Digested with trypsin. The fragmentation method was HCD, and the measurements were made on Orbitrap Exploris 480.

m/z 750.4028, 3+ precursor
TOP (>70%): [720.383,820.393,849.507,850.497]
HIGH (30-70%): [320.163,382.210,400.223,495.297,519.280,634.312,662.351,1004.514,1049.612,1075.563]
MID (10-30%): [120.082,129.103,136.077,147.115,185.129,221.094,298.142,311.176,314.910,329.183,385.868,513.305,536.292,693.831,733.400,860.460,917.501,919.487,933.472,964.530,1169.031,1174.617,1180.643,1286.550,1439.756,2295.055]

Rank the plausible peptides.
#1 GGTLALPEAPPAVAALWDEAATK (almost certain)

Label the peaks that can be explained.
ion	m/z
y1	147.115
y5	519.280
y6	634.312
y7	820.393
y8	933.472
y9	1004.514
y11	1174.617
y14	1439.756
y14²⁺	720.383
b4	329.183
b5	400.223
b6	513.305
y1-H2O	129.103
b4-H2O	311.176
b5-H2O	382.210
b6-H2O	495.297
LA internal	185.129
PEA internal	298.142

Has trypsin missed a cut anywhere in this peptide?
It has none.